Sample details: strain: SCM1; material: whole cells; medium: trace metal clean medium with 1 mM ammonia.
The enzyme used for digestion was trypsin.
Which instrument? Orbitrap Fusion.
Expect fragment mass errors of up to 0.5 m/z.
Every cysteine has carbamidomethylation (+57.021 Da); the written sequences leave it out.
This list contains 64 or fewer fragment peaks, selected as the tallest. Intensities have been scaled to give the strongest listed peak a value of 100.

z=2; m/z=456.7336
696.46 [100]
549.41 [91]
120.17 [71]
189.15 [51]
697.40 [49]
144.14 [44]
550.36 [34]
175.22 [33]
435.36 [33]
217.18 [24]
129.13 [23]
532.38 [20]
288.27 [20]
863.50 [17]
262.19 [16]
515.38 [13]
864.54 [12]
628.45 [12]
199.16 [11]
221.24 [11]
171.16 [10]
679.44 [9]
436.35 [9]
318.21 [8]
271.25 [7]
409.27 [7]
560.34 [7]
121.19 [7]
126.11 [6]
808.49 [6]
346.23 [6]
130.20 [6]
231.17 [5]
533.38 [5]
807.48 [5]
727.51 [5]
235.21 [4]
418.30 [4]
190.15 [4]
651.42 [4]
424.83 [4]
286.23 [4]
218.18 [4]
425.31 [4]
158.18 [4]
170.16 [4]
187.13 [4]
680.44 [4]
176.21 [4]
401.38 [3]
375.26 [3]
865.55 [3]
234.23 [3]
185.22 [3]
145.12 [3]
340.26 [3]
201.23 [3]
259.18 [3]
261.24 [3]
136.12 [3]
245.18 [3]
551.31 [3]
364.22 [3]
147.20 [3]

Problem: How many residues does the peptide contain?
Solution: 7 residues in total.

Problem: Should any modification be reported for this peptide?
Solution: The answer is no.

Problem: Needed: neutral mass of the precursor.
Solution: 911.453 Da, the result of (m/z minus 1.00728) times 2.

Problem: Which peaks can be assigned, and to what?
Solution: y1 (175.22) | y2 (288.27) | y3 (435.36) | y4 (549.41) | y5 (696.46) | b2 (217.18) | b3 (364.22) | y1-NH3 (158.18) | y2-NH3 (271.25) | y3-NH3 (418.30) | y4-NH3 (532.38) | y5-NH3 (679.44) | b2-H2O (199.16) | b3-H2O (346.23) | a2 (189.15) | imm(F) (120.17) | y3 isotope (436.35) | y4-NH3 isotope (533.38) | y4 isotope (550.36) | y5-NH3 isotope (680.44) | y5 isotope (697.40)

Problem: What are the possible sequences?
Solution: DTFNFLR (almost certain)